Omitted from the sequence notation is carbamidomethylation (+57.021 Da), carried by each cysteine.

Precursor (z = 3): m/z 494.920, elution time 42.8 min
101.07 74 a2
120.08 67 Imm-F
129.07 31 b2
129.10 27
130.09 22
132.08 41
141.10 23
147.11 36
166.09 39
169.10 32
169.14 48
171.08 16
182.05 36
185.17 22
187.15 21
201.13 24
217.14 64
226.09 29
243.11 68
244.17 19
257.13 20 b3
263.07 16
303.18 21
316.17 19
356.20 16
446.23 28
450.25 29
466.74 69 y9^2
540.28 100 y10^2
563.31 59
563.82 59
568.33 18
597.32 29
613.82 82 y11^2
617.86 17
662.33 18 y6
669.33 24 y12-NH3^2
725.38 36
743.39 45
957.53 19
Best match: GAQFFGGRPEFGGR
Assignment confidence: 90%
Modifications: none
Monoisotopic mass: 1481.7164 Da
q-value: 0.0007
Protein: MarR family transcriptional regulator (RAK27_07735, A0AAW9JPI0)
Protein positions: 182-195
Protein's organism: Carnobacterium maltaromaticum
Neutral mass: 1481.738 Da
Stretches of unproven order: G1-A2, G6-R8, P9-R14

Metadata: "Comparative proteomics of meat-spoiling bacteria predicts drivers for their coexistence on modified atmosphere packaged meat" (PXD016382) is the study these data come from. Sample details: material: bacterial cells; medium: meat simulation medium; time: exponential growth phase. The digestion used trypsin. The instrument was Q Exactive HF-X, and the fragmentation method was HCD.